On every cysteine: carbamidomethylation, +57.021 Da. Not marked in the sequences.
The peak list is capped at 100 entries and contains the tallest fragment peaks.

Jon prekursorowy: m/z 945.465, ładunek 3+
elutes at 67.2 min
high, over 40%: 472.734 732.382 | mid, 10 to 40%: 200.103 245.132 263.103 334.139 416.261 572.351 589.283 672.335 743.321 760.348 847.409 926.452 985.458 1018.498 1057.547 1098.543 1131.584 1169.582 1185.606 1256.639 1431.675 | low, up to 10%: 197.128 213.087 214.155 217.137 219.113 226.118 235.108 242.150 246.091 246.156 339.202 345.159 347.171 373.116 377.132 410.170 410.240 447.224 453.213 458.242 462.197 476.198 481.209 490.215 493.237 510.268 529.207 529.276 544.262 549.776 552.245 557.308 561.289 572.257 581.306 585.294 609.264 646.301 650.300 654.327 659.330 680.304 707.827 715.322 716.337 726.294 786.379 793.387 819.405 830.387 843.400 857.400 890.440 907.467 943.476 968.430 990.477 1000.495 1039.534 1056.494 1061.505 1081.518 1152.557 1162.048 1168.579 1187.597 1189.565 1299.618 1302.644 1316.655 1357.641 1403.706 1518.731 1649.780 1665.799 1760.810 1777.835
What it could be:
* LMMNVGNPQLAFDFAQIPN(deam)CGVGLAR, probability 99%
Modified residues: deamidation on N19
Molecular formula: C124H196N34O36S3
Bond coverage: 20 of 25
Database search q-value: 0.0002
Protein match: Phosphoenolpyruvate synthase (ppsA, Q0KA33)
Organism: Cupriavidus necator
Precursor neutral mass: 2833.373 Da
Order taken from the database: L1-M2, M3-N4, G21-V22, G23-L24, A25-R26
Peak labels: 200.103: internal AQ; 213.087: internal PN(deam); 214.155: internal QL-CO; 217.137: a2; 219.113: internal AF; 226.118: internal PQ; 235.108: internal FD-CO; 242.150: internal QL; 245.132: b2; 246.091: internal MN; 246.156: y2; 263.103: internal FD; 334.139: internal AFD; 339.202: internal PQL; 345.159: internal MNV; 347.171: internal FAQ; 373.116: internal PN(deam)C; 377.132: internal MMN; 410.170: internal FDF; 410.240: internal PQLA; 416.261: y4; 447.224: internal LAFD; 462.197: internal DFAQ; 472.734: y9(2+); 476.198: internal MMNV; 481.209: internal AFDF; 490.215: b4; 529.207: internal PN(deam)CGV; 529.276: y10(2+); 557.308: internal PQLAF; 561.289: a5; 572.257: b5-NH3; 572.351: y6; 589.283: b5; 646.301: b6; 672.335: internal PQLAFD; 732.382: y7; 743.321: b7-NH3; 760.348: b7; 830.387: y8-NH3; 847.409: y8; 857.400: b8; 968.430: b9-NH3; 985.458: b9; 1057.547: y10; 1081.518: b10-NH3; 1098.543: b10; 1152.557: b11-NH3; 1168.579: y11-NH3; 1169.582: b11; 1185.606: y11; 1256.639: y12; 1299.618: b12-NH3; 1316.655: b12; 1403.706: y13; 1431.675: b13; 1518.731: y14; 1649.780: b15; 1665.799: y15; 1760.810: b16-NH3; 1777.835: b16

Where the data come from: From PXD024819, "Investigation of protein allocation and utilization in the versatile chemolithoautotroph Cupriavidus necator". The sample was obtained from Cupriavidus necator H16. Recorded for this sample: strain: H16 (DSM 428); genome: GCA_000009285.2; material: whole cells; setting: chemostat steady state; medium: minimal medium, ammonium limitation (fructose carbon source); dilution rate: 0.25 per hour. Digestion: trypsin. The instrument was Q Exactive HF, and the fragmentation method was HCD.